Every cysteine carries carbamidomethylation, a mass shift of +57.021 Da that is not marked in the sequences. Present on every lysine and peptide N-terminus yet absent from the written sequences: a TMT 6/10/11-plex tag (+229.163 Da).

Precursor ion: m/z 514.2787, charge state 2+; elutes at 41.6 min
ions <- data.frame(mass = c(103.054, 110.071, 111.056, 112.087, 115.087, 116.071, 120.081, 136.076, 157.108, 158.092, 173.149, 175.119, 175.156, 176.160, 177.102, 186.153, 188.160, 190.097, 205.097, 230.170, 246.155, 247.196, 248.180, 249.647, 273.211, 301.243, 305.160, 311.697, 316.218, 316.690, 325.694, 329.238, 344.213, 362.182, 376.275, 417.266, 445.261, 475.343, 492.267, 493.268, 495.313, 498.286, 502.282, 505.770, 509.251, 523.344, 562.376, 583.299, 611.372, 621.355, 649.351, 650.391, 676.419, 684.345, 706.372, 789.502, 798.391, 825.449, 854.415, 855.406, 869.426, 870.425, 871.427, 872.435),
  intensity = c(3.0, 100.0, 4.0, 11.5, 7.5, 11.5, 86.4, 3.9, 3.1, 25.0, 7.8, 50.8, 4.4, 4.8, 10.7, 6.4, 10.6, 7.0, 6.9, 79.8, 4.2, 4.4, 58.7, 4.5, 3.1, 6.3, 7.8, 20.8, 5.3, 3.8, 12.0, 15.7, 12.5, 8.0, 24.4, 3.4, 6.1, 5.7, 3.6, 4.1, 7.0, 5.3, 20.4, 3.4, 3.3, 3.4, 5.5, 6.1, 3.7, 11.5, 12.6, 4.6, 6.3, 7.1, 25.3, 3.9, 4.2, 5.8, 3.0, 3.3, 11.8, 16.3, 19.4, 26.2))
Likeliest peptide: NTGFGFR (0.99)
Mods: only the fixed ones; Molecular formula: C44[13C]4H71N12[15N]O12; Theoretical neutral mass: 1026.5450 Da; Precursor error: -2.1 ppm; Bonds covered: 6 of 6; Observed mass: 1026.543 Da; Order not shown by the fragments: none
Interpreted peaks:
mz,ion
112.09,imm(R-NH3)
120.08,imm(F)
157.11,y1-H2O
158.09,y1-NH3
175.12,y1
230.17,whole tag
305.16,y2-NH3
316.22,a1
344.21,b1
362.18,y3-NH3
417.27,a2
445.26,b2
502.28,b3
505.77,precursor-NH3^2+
509.25,y4-NH3
583.30,y5
621.36,a4
649.35,b4
684.35,y6
706.37,b5

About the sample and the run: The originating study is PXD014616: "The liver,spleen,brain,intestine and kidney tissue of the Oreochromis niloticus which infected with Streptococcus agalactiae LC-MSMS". The material is from Oreochromis niloticus niloticus. The proteins were cleaved with trypsin. Mass spectrometer Q Exactive, fragmentation HCD.